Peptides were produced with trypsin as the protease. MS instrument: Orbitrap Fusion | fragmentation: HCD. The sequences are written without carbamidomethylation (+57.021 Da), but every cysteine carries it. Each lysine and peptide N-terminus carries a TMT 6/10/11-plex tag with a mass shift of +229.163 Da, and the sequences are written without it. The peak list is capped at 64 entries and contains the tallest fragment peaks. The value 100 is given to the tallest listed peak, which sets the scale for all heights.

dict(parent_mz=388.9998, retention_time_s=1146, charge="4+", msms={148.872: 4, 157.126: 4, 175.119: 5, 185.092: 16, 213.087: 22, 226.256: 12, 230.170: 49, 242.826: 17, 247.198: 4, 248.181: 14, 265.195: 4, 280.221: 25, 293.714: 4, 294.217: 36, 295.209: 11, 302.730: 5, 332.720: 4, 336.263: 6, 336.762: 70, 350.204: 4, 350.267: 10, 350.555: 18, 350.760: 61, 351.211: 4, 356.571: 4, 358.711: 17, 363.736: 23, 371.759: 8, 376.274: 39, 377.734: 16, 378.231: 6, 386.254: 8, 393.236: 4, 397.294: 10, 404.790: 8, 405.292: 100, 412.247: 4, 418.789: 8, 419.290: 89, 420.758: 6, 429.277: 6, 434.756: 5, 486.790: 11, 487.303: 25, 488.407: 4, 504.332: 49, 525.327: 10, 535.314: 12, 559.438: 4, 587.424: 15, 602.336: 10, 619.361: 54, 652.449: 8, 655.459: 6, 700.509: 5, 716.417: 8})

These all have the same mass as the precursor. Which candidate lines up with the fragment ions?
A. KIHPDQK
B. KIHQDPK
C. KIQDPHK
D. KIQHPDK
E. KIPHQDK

Answer: A, KIHPDQK. A count of matched b and y ions gives 13 for A, 9 for B, 6 for C, 6 for D and 7 for E.

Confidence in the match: confident
Identified fragments: 185.092 is internal PD-CO; 213.087 is internal PD; 230.170 is whole tag; 294.217 is b1++; 350.555 is b5+++; 350.760 is b2++; 358.711 is y4++; 376.274 is y1+; 393.236 is b6+++; 419.290 is b3++; 487.303 is y2-NH3+; 504.332 is y2+; 525.327 is b5++; 559.438 is a1+; 587.424 is b1+; 602.336 is y3-NH3+; 619.361 is y3+; 700.509 is b2+; 716.417 is y4+